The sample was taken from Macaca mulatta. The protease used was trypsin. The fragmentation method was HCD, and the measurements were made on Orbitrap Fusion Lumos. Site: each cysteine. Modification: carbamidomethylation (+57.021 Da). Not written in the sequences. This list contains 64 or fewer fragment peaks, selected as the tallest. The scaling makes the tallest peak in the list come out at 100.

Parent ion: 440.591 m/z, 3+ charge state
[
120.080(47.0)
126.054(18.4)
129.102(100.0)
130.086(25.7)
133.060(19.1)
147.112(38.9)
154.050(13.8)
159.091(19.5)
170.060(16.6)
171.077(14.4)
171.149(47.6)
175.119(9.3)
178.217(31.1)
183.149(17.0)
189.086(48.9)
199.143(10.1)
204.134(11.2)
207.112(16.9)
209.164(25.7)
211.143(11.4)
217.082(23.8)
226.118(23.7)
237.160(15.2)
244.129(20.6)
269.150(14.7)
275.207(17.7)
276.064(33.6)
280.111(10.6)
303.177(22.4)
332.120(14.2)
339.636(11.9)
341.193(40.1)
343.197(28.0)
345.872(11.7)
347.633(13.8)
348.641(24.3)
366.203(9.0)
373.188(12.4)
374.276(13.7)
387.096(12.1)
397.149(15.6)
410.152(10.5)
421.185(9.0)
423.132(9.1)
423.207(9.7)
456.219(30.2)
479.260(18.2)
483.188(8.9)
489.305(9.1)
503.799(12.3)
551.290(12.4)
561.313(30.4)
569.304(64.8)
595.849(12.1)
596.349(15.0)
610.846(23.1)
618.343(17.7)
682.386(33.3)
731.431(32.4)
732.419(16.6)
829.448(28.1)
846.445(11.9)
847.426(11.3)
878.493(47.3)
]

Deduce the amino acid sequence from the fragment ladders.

The precursor sits at m/z 440.591 with charge 3+, so the neutral mass is 1318.751 Da.

The y-ion series, read from the C-terminus, with a start of 19.018 (water plus a proton):
y1 147.112: +128.094 = K
y2 275.207: +128.095 = K
y3 374.276: +99.069 = V
y4 489.305: +115.029 = D
y5 618.343: +129.038 = E
y6 731.431: +113.088 = L/I
y7 878.493: +147.062 = F
Step from the last y ion to MH+: 441.27 = a gap of unknown composition

These steps get as far as <441.27>FLEDVKK, leaving the gaps open. Read L as L or I.

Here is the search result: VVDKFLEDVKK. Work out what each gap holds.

VVDK weighs 441.259, for the gap of 441.27.
Its calculated mass is 1318.750 Da, and the precursor gives 1318.751.

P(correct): 99%
Interpreted peaks: 120.080 immonium F; 129.102 y1-H2O; 130.086 y1-NH3; 147.112 y1; 171.149 a2; 199.143 b2; 275.207 y2; 343.197 b6-NH3 2+; 374.276 y3; 489.305 y4; 503.799 y8 2+; 561.313 y9 2+; 610.846 y10 2+; 618.343 y5; 731.431 y6; 878.493 y7
Likely co-fragmented peptide: SEDCFILDHGK (3+), giving 204.134 y2; 217.082 b2; 341.193 y3; 456.219 y4; 569.304 y5; 682.386 y6; 829.448 y7